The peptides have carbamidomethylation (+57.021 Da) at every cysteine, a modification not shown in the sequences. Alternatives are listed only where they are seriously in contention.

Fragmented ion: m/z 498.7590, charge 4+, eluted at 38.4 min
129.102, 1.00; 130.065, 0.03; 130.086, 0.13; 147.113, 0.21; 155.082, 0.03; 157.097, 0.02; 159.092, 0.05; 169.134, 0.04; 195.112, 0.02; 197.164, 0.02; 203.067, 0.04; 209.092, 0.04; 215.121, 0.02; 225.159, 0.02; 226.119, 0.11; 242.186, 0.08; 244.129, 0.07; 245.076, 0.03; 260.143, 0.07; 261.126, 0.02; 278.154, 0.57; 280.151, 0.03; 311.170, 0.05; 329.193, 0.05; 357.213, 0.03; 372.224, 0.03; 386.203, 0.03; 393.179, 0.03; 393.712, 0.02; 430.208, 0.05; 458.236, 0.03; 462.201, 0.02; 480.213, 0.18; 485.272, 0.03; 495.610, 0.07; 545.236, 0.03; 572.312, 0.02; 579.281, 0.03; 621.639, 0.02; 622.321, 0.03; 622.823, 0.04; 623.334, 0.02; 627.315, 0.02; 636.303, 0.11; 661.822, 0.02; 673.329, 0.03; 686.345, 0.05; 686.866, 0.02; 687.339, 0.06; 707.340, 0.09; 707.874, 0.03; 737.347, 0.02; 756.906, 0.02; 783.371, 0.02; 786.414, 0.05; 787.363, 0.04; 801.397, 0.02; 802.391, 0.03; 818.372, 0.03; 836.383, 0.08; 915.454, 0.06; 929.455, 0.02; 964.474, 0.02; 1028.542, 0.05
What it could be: {"LKDKWDELKEAGVSDMK": 0.99}
Elemental formula: C87H142N22O29S; Theoretical neutral mass: 1991.0034 Da; Explained intensity: 75%; Cleavages seen: 13 of 16; Protein: Podocalyxin (PODXL, O00592); Protein positions: 428-444; Order not fixed by the main ion series: L1-K2, K4-D6
Fragment matches: 147.113 y1; 278.154 y2; 393.179 y3; 480.213 y4; 579.281 y5; 636.303 y6; 707.340 y7; 836.383 y8; 964.474 y9; 242.186 b2; 357.213 b3; 786.414 b6; 393.712 b6^2; 915.454 b7; 458.236 b7^2; 1028.542 b8; 756.906 b13^2; 129.102 y1-18; 130.086 y1-17; 260.143 y2-18; 261.126 y2-17; 462.201 y4-18; 818.372 y8-18; 225.159 b2-17; 157.097 internal-GV; 203.067 internal-SD; 244.129 internal-KD; 245.076 internal-DE; 372.224 internal-KDK; 386.203 internal-KEAG; 430.208 internal-DKW; 545.236 internal-DKWD; 159.092 imm. W

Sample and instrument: Sample species: Homo sapiens. For digestion, trypsin was used. Fragmentation mode: HCD.